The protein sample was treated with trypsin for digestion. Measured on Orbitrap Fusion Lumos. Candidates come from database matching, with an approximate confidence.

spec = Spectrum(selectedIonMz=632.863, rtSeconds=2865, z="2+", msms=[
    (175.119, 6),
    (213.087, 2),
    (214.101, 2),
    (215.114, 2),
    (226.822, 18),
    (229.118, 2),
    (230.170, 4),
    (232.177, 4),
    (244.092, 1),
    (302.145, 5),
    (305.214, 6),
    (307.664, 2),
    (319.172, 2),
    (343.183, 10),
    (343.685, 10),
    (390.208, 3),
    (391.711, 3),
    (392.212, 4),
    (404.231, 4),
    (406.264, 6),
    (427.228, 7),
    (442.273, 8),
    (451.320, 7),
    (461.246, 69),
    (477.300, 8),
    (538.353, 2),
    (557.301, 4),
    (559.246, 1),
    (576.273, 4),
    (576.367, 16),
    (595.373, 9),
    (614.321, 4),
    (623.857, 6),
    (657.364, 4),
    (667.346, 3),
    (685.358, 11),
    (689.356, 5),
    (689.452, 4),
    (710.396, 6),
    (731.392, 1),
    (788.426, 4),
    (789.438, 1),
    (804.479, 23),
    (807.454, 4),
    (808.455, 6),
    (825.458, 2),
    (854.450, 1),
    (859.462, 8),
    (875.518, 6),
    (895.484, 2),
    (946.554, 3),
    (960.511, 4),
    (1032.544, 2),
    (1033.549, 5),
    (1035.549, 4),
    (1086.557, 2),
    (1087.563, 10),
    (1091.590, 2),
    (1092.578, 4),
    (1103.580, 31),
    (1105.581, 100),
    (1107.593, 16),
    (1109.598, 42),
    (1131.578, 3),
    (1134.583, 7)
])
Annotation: y1 (175.12); y3 (319.17); y4 (390.21); y5 (461.25); y6 (576.27); y7 (689.36); y8 (788.43); y9 (859.46); b1 (406.26); b2 (477.30); b3 (576.37); b4 (689.45); b5 (804.48); b6 (875.52); b7 (946.55); y2-NH3 (215.11); y3-NH3 (302.15); y6-NH3 (559.25); precursor-H2O(2+) (623.86); cleaved tag (305.21)
Peptide: [+304.2071]-TAVIN[+0.9840]AASGR (confidence 0.99)
Modifications: a TMTpro tag on the N-terminus and deamidation on N5 | Monoisotopic mass: 1263.7108 Da | Cleavages seen: 8 of 9 | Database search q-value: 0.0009 | Protein's organism: Escherichia coli | Precursor neutral mass: 1263.711 Da | Order not shown by the fragments: S8-G9